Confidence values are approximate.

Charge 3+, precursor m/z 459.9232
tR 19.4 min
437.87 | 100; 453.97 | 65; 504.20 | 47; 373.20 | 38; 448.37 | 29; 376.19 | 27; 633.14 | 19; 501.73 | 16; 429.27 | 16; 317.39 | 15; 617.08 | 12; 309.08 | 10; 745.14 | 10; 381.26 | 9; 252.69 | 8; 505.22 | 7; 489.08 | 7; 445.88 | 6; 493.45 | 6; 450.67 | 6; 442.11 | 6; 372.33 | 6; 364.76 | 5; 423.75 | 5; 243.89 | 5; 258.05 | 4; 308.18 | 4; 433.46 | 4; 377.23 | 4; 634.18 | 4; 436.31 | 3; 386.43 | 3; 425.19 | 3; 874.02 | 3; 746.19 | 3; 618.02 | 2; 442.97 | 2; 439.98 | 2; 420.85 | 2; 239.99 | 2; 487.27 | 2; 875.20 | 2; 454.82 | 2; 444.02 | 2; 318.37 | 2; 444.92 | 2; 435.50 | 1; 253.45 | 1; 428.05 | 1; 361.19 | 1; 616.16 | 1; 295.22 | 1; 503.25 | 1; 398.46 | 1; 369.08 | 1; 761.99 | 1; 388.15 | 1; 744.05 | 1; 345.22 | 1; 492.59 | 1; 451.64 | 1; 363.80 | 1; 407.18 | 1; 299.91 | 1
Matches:
1) (tmt)-MQQQEQK(tmt) 99%
Elemental formula: C52[13C]8H102N14[15N]2O18S
Theoretical neutral mass: 1376.7488 Da
Precursor error: -0.7 ppm
Bond coverage: 5 of 6
Protein match: Centrosomal protein of 170 kDa (Cep170, Q6A065)
Protein's organism: Mus musculus
Precursor neutral mass: 1376.748 Da
Order not shown by the fragments: M1-Q2
Ion assignments:
252.69,y2(2+)
309.08,b3(2+)
317.39,y3(2+)
373.20,b4(2+)
376.19,y1
377.23,y1 iso1
381.26,y4(2+)
437.87,b5(2+)
453.97,precursor-18(3+)
489.08,b2
501.73,b6(2+)
504.20,y2
505.22,y2 iso1
617.08,b3
618.02,b3 iso1
633.14,y3
634.18,y3 iso1
745.14,b4
746.19,b4 iso1

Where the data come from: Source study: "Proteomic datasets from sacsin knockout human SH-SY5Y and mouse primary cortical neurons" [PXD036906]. The material is from Mus musculus. Protease: trypsin. Tandem mass spectra were obtained by CID. Fragment m/z values are accurate only to about 0.5.